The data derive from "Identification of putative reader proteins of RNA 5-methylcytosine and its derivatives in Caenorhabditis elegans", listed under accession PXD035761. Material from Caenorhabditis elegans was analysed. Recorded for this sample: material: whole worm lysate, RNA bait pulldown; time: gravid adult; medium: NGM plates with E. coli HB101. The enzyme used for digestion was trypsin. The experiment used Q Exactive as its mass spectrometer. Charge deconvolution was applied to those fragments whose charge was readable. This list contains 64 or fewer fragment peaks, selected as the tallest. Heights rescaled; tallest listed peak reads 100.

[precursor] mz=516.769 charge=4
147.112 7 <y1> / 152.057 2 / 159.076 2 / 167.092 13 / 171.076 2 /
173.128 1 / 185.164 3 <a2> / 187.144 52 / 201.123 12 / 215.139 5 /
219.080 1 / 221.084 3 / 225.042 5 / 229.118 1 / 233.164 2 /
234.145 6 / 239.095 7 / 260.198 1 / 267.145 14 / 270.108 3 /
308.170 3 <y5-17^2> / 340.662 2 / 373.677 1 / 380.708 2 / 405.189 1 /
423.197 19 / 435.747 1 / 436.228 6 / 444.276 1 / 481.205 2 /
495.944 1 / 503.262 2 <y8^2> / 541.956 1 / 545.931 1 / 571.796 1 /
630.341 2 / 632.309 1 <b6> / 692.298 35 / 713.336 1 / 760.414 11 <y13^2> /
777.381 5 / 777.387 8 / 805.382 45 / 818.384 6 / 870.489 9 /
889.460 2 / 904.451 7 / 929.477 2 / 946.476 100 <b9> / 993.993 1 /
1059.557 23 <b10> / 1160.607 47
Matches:
- IVTC[+57.0215]ASRGTLC[+57.0215]VNEEVKK, probability 80%